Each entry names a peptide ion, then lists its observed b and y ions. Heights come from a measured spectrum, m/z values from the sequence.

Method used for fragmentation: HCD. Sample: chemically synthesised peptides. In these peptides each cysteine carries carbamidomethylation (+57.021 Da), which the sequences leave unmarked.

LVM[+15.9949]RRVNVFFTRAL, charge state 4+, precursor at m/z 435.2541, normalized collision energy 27
Ion at 132.102, int. 0.05 <y1>
Ion at 203.139, int. 0.01 <y2>
Ion at 213.160, int. 0.02 <b2>
Ion at 230.648, int. 0.01 <y4++>
Ion at 295.841, int. 0.02 <b7+++>
Ion at 304.182, int. 0.04 <y5++>
Ion at 359.240, int. 0.06 <y3>
Ion at 377.716, int. 0.01 <y6++>
Ion at 443.258, int. 0.57 <b7++>
Ion at 460.288, int. 0.57 <y4>
Ion at 484.272, int. 0.01 <y8++>
Ion at 492.792, int. 1.00 <b8++>
Ion at 509.286, int. 0.01 <y12+++>
Ion at 512.626, int. 0.02 <b12+++>
Ion at 536.305, int. 0.03 <b13+++>
Ion at 542.308, int. 0.03 <y13+++>
Ion at 566.326, int. 0.42 <b9++>
Ion at 607.356, int. 0.87 <y5>
Ion at 639.861, int. 0.03 <b10++>
Ion at 754.425, int. 0.04 <y6>

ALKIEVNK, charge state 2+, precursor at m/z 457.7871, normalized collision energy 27
Ion at 147.113, int. 0.15 <y1>
Ion at 185.128, int. 0.21 <b2>
Ion at 245.137, int. 0.01 <y4++>
Ion at 261.156, int. 0.15 <y2>
Ion at 278.179, int. 0.01 <b5++>
Ion at 301.679, int. 0.01 <y5++>
Ion at 313.223, int. 0.06 <b3>
Ion at 327.713, int. 0.01 <b6++>
Ion at 360.224, int. 0.14 <y3>
Ion at 365.727, int. 1.00 <y6++>
Ion at 384.734, int. 0.01 <b7++>
Ion at 422.269, int. 0.30 <y7++>
Ion at 426.307, int. 0.12 <b4>
Ion at 489.267, int. 0.20 <y4>
Ion at 555.350, int. 0.06 <b5>
Ion at 602.351, int. 0.49 <y5>
Ion at 654.419, int. 0.05 <b6>
Ion at 730.446, int. 0.40 <y6>
Ion at 768.461, int. 0.02 <b7>
Ion at 843.530, int. 0.02 <y7>

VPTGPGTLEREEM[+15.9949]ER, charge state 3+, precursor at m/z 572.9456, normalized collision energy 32
Ion at 175.119, int. 0.04 <y1>
Ion at 197.128, int. 0.07 <b2>
Ion at 298.176, int. 0.02 <b3>
Ion at 304.162, int. 0.01 <y2>
Ion at 355.198, int. 0.01 <b4>
Ion at 433.195, int. 0.02 <y6++>
Ion at 451.197, int. 0.01 <y3>
Ion at 554.259, int. 0.01 <y8++>
Ion at 580.240, int. 0.01 <y4>
Ion at 604.782, int. 0.02 <y9++>
Ion at 633.293, int. 0.07 <y10++>
Ion at 681.820, int. 0.24 <y11++>
Ion at 707.338, int. 0.02 <b13++>
Ion at 710.330, int. 0.78 <y12++>
Ion at 760.854, int. 1.00 <y13++>
Ion at 809.380, int. 0.31 <y14++>
Ion at 865.383, int. 0.01 <y6>

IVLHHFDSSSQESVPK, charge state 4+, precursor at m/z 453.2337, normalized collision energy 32
Ion at 147.113, int. 0.13 <y1>
Ion at 213.160, int. 0.18 <b2>
Ion at 244.166, int. 1.00 <y2>
Ion at 317.168, int. 0.01 <b8+++>
Ion at 326.244, int. 0.01 <b3>
Ion at 343.234, int. 0.07 <y3>
Ion at 346.179, int. 0.01 <b9+++>
Ion at 375.189, int. 0.03 <b10+++>
Ion at 430.266, int. 0.21 <y4>
Ion at 431.732, int. 0.12 <b7++>
Ion at 463.303, int. 0.03 <b4>
Ion at 475.248, int. 0.13 <b8++>
Ion at 518.764, int. 0.08 <b9++>
Ion at 533.258, int. 0.01 <y14+++>
Ion at 559.309, int. 0.17 <y5>
Ion at 562.280, int. 0.05 <b10++>
Ion at 600.362, int. 0.04 <b5>
Ion at 626.309, int. 0.03 <b11++>
Ion at 687.367, int. 0.01 <y6>
Ion at 690.831, int. 0.02 <b12++>
Ion at 747.430, int. 0.03 <b6>
Ion at 774.399, int. 0.01 <y7>
Ion at 832.407, int. 0.01 <b15++>
Ion at 862.457, int. 0.04 <b7>
Ion at 949.489, int. 0.02 <b8>
Ion at 1036.521, int. 0.01 <b9>
Ion at 1123.553, int. 0.01 <b10>

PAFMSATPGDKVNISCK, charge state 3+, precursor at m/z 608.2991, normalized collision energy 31
Ion at 147.113, int. 0.24 <y1>
Ion at 169.097, int. 0.95 <b2>
Ion at 307.143, int. 0.20 <y2>
Ion at 316.166, int. 0.47 <b3>
Ion at 394.175, int. 0.26 <y3>
Ion at 424.737, int. 0.07 <y7++>
Ion at 447.206, int. 0.08 <b4>
Ion at 507.260, int. 0.06 <y4>
Ion at 534.238, int. 0.07 <b5>
Ion at 552.263, int. 0.06 <b11++>
Ion at 559.287, int. 1.00 <y10++>
Ion at 605.275, int. 0.12 <b6>
Ion at 609.811, int. 0.22 <y11++>
Ion at 621.302, int. 0.24 <y5>
Ion at 645.330, int. 0.13 <y12++>
Ion at 688.846, int. 0.57 <y13++>
Ion at 720.371, int. 0.23 <y6>
Ion at 754.366, int. 0.57 <y14++>
Ion at 827.900, int. 0.72 <y15++>
Ion at 848.466, int. 0.07 <y7>
Ion at 863.419, int. 0.40 <y16++>
Ion at 963.493, int. 0.07 <y8>
Ion at 1020.514, int. 0.10 <y9>
Ion at 1117.567, int. 0.55 <y10>
Ion at 1218.615, int. 0.07 <y11>
Ion at 1289.652, int. 0.06 <y12>

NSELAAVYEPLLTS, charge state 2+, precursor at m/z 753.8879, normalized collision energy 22
Ion at 106.050, int. 0.02 <y1>
Ion at 202.082, int. 0.18 <b2>
Ion at 207.098, int. 0.94 <y2>
Ion at 320.182, int. 0.14 <y3>
Ion at 331.125, int. 0.26 <b3>
Ion at 444.209, int. 0.31 <b4>
Ion at 515.246, int. 0.37 <b5>
Ion at 530.318, int. 1.00 <y5>
Ion at 586.283, int. 0.73 <b6>
Ion at 659.361, int. 0.37 <y6>
Ion at 685.352, int. 0.71 <b7>
Ion at 822.424, int. 0.43 <y7>
Ion at 848.415, int. 0.29 <b8>
Ion at 921.493, int. 0.39 <y8>
Ion at 977.457, int. 0.43 <b9>
Ion at 992.530, int. 0.14 <y9>
Ion at 1063.567, int. 0.10 <y10>
Ion at 1074.510, int. 0.05 <b10>
Ion at 1176.651, int. 0.04 <y11>
Ion at 1187.594, int. 0.34 <b11>
Ion at 1300.678, int. 0.35 <b12>

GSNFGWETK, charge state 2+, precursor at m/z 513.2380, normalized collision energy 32
Ion at 145.061, int. 0.27 <b2>
Ion at 147.113, int. 0.87 <y1>
Ion at 248.160, int. 0.50 <y2>
Ion at 259.104, int. 0.16 <b3>
Ion at 377.203, int. 0.27 <y3>
Ion at 384.190, int. 0.14 <y6++>
Ion at 563.282, int. 0.38 <y4>
Ion at 620.304, int. 1.00 <y5>
Ion at 767.372, int. 0.44 <y6>
Ion at 881.415, int. 0.24 <y7>

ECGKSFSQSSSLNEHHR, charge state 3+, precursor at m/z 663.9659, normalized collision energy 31
Ion at 175.119, int. 0.44 <y1>
Ion at 290.081, int. 0.27 <b2>
Ion at 312.178, int. 0.62 <y2>
Ion at 346.665, int. 0.10 <y5++>
Ion at 403.207, int. 0.10 <y6++>
Ion at 446.723, int. 0.15 <y7++>
Ion at 449.237, int. 0.44 <y3>
Ion at 490.239, int. 0.11 <y8++>
Ion at 533.755, int. 0.11 <y9++>
Ion at 578.279, int. 0.25 <y4>
Ion at 597.784, int. 0.10 <y10++>
Ion at 641.300, int. 0.25 <y11++>
Ion at 692.322, int. 0.90 <y5>
Ion at 714.834, int. 0.13 <y12++>
Ion at 758.350, int. 0.83 <y13++>
Ion at 805.406, int. 0.34 <y6>
Ion at 822.398, int. 0.10 <y14++>
Ion at 850.909, int. 1.00 <y15++>
Ion at 892.438, int. 0.47 <y7>
Ion at 979.470, int. 0.48 <y8>
Ion at 1066.502, int. 0.42 <y9>